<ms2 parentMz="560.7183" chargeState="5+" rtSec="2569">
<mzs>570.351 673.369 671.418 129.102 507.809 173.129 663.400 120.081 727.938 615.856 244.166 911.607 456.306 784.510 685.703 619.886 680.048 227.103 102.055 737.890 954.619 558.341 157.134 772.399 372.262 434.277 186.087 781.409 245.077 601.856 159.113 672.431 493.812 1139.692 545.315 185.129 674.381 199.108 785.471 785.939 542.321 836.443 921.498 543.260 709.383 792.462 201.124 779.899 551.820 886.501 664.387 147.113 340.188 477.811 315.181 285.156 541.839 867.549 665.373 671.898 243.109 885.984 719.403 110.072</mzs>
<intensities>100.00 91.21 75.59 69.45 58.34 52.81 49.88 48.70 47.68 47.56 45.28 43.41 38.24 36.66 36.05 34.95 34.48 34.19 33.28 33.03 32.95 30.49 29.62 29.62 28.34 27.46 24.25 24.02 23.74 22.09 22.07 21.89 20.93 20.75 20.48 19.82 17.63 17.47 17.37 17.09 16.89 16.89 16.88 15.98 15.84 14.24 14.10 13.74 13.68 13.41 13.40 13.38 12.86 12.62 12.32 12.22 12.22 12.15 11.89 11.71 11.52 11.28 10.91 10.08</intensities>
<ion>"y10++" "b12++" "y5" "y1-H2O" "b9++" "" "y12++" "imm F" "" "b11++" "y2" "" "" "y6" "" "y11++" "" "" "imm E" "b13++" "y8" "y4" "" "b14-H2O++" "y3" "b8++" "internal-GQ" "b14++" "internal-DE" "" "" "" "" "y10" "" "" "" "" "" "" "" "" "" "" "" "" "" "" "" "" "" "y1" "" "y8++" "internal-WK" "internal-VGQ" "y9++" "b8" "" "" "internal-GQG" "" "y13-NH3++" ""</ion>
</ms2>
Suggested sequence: KLGRELGLFCIDESVGQGLILWKPK
Confidence in the match: 99%
Modified residues: none
Elemental formula: C129H211N33O34S
Theoretical neutral mass: 2798.5517 Da
Precursor mass error: +1.2 ppm
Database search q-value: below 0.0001
Protein match: Threonine--tRNA ligase (thrS, B2UMJ4)
Location: 206-230
Species: Akkermansia muciniphila
Order taken from the database: K1-L8, C10-I11, G18-L19

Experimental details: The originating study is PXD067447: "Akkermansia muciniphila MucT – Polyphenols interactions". Material from Akkermansia muciniphila ATCC BAA-835 was analysed. Experimental condition: strain: MucT (ATCC BAA-835); material: cells; medium: basal medium; treatment: vehicle control; time: 21 h. Protease for the digest: trypsin. The measurements used Orbitrap Exploris 480 as the mass spectrometer and HCD for fragmentation.